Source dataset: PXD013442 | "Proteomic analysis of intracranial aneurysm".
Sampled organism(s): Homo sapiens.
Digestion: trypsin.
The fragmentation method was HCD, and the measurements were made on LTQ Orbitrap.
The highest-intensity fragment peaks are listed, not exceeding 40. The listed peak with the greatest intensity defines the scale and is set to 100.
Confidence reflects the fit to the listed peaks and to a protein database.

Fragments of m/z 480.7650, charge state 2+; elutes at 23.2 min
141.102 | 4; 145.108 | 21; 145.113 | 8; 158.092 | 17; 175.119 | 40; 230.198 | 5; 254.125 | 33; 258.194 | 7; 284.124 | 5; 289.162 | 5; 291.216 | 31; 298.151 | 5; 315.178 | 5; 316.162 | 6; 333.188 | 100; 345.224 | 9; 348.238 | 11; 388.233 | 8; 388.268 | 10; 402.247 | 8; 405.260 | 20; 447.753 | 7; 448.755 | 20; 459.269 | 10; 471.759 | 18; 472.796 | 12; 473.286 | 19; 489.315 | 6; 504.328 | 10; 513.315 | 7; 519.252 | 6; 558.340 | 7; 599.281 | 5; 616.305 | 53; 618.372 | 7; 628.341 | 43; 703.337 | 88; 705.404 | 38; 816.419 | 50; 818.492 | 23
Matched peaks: 145.108 cleaved tag; 158.092 y1-NH3; 175.119 y1; 230.198 a1; 258.194 b1; 284.124 int PAD; 315.178 y3-H2O; 316.162 y3-NH3; 333.188 y3; 345.224 b2; 471.759 precursor-H2O++; 513.315 b4; 519.252 y5; 599.281 y6-NH3; 616.305 y6; 628.341 b5; 703.337 y7
Possible peptides:
  (+144.10)-LSPADGTR (confidence 0.99)
Mods: an iTRAQ 4-plex tag on the N-terminus
Chemical formula: C37[13C]3H69N12[15N]O14
Calculated mass: 959.5158 Da
Share of listed intensity explained: 55%
Precursor neutral mass: 959.515 Da
Residues the ladder does not order: G6-T7